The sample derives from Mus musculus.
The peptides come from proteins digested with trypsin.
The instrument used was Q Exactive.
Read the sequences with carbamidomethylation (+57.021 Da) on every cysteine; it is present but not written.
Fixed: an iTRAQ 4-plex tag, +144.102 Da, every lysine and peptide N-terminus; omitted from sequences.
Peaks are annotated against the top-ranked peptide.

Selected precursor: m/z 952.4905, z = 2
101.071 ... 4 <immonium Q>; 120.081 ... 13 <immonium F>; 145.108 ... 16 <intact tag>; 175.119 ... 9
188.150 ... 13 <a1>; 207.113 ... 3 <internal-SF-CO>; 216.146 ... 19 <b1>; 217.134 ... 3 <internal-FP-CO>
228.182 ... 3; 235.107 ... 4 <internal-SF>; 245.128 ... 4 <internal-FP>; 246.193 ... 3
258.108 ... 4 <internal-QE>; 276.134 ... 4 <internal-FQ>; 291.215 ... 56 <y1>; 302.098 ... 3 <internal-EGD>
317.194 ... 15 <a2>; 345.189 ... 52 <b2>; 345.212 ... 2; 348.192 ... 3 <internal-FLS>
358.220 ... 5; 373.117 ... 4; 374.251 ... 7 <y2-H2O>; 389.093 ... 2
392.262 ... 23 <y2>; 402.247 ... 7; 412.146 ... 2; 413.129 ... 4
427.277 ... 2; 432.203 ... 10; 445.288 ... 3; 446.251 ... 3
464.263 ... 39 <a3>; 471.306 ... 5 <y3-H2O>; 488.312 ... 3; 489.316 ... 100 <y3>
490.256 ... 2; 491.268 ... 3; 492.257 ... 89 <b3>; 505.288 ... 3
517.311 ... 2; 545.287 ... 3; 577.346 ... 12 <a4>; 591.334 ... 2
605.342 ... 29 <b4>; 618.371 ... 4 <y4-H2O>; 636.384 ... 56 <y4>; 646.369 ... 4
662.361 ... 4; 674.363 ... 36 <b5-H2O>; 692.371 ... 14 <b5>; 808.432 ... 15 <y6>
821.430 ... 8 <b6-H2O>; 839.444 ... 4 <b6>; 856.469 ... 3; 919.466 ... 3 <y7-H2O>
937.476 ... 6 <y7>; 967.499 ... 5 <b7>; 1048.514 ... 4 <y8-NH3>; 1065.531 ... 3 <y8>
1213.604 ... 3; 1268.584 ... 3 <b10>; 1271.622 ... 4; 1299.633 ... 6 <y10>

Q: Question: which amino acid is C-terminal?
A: Lysine, written K.

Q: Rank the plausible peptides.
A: AEFLSFQEGDFPTK
Confidence: very high, 99%
Alternatives: -